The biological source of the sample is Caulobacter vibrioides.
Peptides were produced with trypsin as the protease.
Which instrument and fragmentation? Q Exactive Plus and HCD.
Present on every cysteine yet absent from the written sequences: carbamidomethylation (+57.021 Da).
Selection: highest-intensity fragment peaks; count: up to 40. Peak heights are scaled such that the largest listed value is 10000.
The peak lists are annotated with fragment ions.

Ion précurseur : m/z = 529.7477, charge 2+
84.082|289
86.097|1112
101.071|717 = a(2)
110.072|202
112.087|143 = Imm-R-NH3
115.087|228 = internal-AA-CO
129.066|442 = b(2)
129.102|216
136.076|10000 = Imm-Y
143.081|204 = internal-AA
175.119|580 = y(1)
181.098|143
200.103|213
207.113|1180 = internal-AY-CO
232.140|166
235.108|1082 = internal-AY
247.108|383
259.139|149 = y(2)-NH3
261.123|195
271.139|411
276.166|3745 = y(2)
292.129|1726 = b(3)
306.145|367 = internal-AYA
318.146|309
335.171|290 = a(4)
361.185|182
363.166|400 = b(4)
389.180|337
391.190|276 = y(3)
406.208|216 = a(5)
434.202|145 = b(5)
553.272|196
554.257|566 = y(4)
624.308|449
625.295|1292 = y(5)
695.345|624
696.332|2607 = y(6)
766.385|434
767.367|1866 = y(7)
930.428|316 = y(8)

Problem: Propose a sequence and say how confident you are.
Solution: GAYAAAYN[Deamidated]TR (0.99)

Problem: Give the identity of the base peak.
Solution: Ion Imm-Y is the peak at m/z 136.076: the immonium ion of tyrosine.